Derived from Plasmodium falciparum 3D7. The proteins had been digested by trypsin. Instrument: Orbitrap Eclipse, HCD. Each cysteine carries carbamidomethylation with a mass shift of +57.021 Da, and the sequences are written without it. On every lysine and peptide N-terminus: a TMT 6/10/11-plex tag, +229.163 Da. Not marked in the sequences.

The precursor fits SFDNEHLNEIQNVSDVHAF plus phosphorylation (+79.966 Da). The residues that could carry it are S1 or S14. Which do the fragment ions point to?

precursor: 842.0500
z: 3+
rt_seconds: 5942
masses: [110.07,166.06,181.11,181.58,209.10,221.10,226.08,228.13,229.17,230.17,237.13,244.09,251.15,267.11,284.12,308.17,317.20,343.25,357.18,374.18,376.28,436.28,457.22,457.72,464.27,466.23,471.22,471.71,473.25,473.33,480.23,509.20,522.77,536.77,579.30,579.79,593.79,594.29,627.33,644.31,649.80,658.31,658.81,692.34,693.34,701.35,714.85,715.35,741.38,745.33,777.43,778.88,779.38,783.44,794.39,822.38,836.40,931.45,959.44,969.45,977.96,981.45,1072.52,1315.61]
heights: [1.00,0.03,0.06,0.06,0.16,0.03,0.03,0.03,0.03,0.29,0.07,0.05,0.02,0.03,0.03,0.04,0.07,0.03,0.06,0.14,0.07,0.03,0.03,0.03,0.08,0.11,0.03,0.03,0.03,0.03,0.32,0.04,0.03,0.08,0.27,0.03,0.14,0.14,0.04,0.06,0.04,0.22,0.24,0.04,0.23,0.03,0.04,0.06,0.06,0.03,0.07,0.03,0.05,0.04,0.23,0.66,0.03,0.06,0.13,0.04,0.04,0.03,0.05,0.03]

What is seen for b6++ at 480.23, b3 at 579.30 and b5 at 822.38 fits S14 and does not fit S1. S14 is the modified position, so the peptide reads SFDNEHLNEIQNVS(+79.97)DVHAF.

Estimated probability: 0.99
Peak identities:
374.18: y3
473.25: y4
317.20: b1
464.27: b2
579.30: b3
693.34: b4
822.38: b5
959.44: b6
480.23: b6++
1072.52: b7
536.77: b7++
593.79: b8++
1315.61: b9
658.31: b9++
714.85: b10++
778.88: b11++
471.22: b6-H2O++
471.71: b6-NH3++
649.80: b9-NH3++
436.28: a2
794.39: a5
931.45: a6
181.11: int(HA-CO)
209.10: int(HA)
226.08: int(NE-H2O)
228.13: int(LN)
237.13: int(VH)
244.09: int(NE)
251.15: int(HL)
267.11: int(EH)
308.17: int(VHA)
357.18: int(LNE)
110.07: immonium H
230.17: tag ion
594.29: b8++ iso1
658.81: b9++ iso1
715.35: b10++ iso1
779.38: b11++ iso1